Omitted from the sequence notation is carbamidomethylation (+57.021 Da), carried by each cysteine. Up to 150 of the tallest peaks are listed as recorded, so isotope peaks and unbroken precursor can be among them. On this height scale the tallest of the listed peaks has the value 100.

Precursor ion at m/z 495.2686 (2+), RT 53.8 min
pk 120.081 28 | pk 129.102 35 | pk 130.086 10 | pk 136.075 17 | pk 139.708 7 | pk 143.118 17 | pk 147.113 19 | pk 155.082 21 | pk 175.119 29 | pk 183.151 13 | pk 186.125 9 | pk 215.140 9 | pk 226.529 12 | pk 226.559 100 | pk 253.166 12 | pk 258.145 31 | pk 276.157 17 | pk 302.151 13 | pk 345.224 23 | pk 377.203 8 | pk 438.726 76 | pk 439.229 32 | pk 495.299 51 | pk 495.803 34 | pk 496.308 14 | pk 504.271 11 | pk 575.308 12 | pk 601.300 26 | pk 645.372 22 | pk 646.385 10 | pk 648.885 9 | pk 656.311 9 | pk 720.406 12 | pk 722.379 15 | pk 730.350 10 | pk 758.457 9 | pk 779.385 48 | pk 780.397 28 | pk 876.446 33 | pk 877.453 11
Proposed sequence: IPGFALDEK
Confidence in the match: almost certain, 99%
Competing matches: none
Calculated mass: 988.5229 Da | Precursor error: -0.3 ppm | From protein: Mannose-6-phosphate isomerase (FOMPIDRAFT_1027596, S8EI95) | Residues: 34-42 | Measured neutral mass: 988.523 Da
Peak annotations: 147.113 (y1 +K), 276.157 (y2 +E), 504.271 (y4 +LD), 575.308 (y5 +A), 722.379 (y6 +F), 779.385 (y7 +G), 876.446 (y8 +P), 438.726 (y8^2+), 129.102 (y1-H2O), 130.086 (y1-NH3), 258.145 (y2-H2O), 183.151 (a2), 155.082 (internal PG), 302.151 (internal PGF), 601.300 (internal PGFALD), 120.081 (immonium F), 439.229 (y8^2+ M+1), 877.453 (y8 M+1)

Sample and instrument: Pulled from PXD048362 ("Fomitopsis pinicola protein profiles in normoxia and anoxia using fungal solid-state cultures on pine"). The sample was prepared from Fomitopsis pinicola. For digestion, trypsin was used. The instrument was Orbitrap Exploris 480.